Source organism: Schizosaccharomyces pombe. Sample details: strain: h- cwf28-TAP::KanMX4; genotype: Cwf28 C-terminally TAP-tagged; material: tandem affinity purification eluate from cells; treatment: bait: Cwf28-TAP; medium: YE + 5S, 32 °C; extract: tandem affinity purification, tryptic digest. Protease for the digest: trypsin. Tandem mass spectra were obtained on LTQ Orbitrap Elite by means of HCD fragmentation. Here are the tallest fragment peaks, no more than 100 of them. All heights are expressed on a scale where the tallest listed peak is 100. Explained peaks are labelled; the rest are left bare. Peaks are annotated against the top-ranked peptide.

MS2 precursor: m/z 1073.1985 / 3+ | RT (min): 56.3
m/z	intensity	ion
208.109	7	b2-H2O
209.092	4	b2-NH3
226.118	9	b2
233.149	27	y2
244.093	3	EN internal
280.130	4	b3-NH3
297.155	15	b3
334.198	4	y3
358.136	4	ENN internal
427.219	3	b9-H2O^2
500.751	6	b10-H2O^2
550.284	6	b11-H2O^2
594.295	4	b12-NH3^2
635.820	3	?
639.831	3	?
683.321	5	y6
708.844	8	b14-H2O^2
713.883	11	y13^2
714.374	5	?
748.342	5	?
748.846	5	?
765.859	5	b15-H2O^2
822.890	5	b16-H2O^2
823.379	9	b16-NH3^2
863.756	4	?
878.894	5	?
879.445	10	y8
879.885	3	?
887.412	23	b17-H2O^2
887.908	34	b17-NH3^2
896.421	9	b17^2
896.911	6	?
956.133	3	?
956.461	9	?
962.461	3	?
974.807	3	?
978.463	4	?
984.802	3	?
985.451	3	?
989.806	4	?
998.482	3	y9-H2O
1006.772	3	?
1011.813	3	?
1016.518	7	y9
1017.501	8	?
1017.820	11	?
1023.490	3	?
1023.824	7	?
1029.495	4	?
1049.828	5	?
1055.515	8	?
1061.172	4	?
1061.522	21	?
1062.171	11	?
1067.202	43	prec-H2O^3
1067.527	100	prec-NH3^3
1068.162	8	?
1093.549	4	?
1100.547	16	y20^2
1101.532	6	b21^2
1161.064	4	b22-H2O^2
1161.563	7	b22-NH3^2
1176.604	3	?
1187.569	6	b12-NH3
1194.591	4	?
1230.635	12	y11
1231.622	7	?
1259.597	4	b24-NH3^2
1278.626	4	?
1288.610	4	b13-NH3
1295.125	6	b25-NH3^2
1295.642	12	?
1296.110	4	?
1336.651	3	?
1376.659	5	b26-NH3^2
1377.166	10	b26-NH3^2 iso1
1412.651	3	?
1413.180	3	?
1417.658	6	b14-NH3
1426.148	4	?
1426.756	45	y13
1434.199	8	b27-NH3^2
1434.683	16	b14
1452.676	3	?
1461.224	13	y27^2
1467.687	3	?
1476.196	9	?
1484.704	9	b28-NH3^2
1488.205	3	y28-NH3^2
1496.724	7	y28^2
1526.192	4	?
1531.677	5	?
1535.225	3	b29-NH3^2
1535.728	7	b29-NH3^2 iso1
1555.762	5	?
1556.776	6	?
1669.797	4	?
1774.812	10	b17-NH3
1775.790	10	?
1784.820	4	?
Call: QPAPPATAHFVSTENNEPVTLHPVAYDTTI
Confidence: 0.90
Other contenders: n/a
Modified residues: none; Precursor mass error: +0.3 ppm; Bond coverage: 11 of 29; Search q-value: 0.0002; From protein: Large ribosomal subunit protein eL21B (rpl2102, O42706); Protein's organism: Schizosaccharomyces pombe; Observed mass: 3216.574 Da; Order not shown by the fragments: Q1-P2, P4-F10, V11-E14, N15-E17, P18-V19, T20-L21, P23-V24, A25-D27, T29-I30